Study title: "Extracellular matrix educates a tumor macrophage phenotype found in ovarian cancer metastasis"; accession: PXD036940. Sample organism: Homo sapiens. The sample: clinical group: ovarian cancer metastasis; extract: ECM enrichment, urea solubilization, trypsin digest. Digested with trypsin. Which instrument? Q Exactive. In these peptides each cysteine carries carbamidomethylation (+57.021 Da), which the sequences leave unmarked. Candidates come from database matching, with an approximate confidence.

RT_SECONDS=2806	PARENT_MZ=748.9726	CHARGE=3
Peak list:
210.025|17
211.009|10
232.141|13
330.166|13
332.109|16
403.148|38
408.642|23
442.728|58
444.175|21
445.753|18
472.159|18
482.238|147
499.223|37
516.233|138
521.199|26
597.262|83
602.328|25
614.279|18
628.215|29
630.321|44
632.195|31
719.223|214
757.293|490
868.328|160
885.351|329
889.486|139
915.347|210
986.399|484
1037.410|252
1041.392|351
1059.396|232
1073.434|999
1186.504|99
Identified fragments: 232.141 y2, 408.642 b7++, 472.159 b4, 482.238 y4, 521.199 b10-H2O++, 597.262 y5, 632.195 b5, 719.223 b6, 757.293 y6, 868.328 y7-NH3, 885.351 y7, 915.347 b8, 986.399 y8, 1041.392 b10-H2O, 1059.396 b10, 1073.434 y9, 1186.504 y10
Assignment: SSCHCSPVGSLSTQCDSYGR [firm]
Modifications: only the fixed ones
Formula: C87H137N29O35S3
Monoisotopic mass: 2243.8994 Da
Precursor mass error: -1.5 ppm
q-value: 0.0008
Protein match: Laminin subunit gamma-1 (LAMC1, P11047)
Protein's organism: Homo sapiens
Observed mass: 2243.896 Da
Peptide ends: one end was not made by the enzyme
Order not fixed by the main ion series: S1-H4, G9-S10, S17-Y18, G19-R20